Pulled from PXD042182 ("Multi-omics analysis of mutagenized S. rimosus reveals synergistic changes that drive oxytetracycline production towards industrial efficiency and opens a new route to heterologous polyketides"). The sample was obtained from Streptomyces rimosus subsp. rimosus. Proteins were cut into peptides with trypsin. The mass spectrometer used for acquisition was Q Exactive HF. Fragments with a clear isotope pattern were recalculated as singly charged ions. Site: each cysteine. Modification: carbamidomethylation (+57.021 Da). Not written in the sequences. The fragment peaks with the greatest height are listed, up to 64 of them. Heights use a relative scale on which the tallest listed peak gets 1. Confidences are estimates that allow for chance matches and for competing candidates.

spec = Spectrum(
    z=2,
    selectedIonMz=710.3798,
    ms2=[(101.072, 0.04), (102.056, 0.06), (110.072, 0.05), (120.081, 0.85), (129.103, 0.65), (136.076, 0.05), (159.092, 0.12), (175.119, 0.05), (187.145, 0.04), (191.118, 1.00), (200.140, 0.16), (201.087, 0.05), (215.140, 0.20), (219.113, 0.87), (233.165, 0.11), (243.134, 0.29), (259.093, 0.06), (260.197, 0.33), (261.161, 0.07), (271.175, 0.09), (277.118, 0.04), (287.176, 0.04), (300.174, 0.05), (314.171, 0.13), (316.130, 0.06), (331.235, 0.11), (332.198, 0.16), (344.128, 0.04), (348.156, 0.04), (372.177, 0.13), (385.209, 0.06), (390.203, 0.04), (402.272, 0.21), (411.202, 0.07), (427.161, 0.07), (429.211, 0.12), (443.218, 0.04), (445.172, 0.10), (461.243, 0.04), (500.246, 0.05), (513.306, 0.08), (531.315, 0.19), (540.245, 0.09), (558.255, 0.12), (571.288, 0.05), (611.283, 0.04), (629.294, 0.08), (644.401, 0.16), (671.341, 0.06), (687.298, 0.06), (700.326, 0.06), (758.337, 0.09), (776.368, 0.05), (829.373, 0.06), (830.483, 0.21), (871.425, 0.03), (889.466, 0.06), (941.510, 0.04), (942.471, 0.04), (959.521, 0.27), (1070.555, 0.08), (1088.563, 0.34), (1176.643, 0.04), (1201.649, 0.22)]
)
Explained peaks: 260.197 y2 +KL, 331.235 y3 +A, 402.272 y4 +A, 531.315 y5 +E, 644.401 y6 +L, 830.483 y7 +W, 959.521 y8 +E, 1088.563 y9 +E, 1201.649 y10 +L, 219.113 b2 +AF, 332.198 b3 +L, 461.243 b4 +E, 776.368 b6 +EW, 513.306 y5-H2O, 941.510 y8-H2O, 1070.555 y9-H2O, 191.118 a2, 200.140 int AK, 201.087 int EA, 215.140 int LE-CO, 233.165 int FL-CO, 243.134 int LE, 259.093 int EE, 261.161 int FL, 271.175 int AAK, 300.174 int WL, 314.171 int LEA, 316.130 int EW, 372.177 int LEE, 385.209 int LEAA, 390.203 int FLE, 411.202 int EWL-H2O, 427.161 int EEW-H2O, 429.211 int EWL, 445.172 int EEW, 558.255 int LEEW, 102.056 Imm-E, 120.081 Imm-F, 159.092 Imm-W
Putative IDs:
1. AFLEEWLEAAKL - almost certain, 99%
Mass error: +0.3 ppm
Explained intensity: 80%
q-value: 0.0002
Protein: Maleylpyruvate isomerase family mycothiol-dependent enzyme (SRIMR7_28750, A0ABY3Z8P5)
Location: 256-267
Measured neutral mass: 1418.745 Da
Order not shown by the fragments: A1-F2, K11-L12